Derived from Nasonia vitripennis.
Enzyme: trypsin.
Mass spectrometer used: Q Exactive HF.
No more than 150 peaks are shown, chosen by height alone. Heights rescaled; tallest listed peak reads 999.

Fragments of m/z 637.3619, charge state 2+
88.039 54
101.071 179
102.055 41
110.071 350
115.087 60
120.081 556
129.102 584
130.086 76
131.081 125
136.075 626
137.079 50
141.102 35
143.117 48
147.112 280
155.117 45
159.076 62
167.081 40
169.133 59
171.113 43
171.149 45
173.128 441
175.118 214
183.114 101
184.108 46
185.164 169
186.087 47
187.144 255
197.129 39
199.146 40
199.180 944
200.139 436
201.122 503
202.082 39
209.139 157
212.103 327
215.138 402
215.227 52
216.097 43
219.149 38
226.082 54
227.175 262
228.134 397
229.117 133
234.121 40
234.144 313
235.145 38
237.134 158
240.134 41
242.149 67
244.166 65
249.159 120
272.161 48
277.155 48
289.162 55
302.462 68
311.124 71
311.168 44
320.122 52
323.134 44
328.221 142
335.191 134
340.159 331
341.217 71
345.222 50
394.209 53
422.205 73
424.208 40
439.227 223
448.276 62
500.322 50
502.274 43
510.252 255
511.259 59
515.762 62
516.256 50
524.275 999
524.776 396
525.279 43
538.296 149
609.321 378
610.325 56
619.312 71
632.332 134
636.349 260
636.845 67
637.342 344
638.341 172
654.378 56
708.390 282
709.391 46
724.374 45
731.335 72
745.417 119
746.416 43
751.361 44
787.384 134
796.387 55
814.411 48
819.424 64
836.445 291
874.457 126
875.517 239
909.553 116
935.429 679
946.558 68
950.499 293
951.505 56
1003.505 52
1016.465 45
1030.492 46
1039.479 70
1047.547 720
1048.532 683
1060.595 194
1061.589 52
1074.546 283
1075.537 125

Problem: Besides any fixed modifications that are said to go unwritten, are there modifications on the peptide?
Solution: No.

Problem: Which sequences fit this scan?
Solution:
#1 IIPNQVVFESK - 0.99

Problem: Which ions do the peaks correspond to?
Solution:
524.275	y9²⁺
199.180	a2
1047.547	y9
129.102	y1-H2O
120.081	Imm-F
524.776	y9²⁺ isotope
609.321	y5
340.159	int. PNQ
234.144	y2
950.499	y8
836.445	y7
708.390	y6
147.112	y1
227.175	b2
510.252	y4
439.227	int. PNQV
101.071	Imm-Q
538.296	int. PNQVV
130.086	y1-NH3
819.424	y7-NH3
515.762	y9-NH3²⁺
511.259	y4 isotope
951.505	y8 isotope
610.325	y5 isotope
709.391	y6 isotope
525.279	y9²⁺ 2nd isotope
102.055	Imm-E
235.145	y2 isotope
Likely also present: NLIGFNDVNNR (2+), giving y1 175.118, b2 228.134, y2 289.162, b3 341.217, y4 502.274, y6 731.335, y8 935.429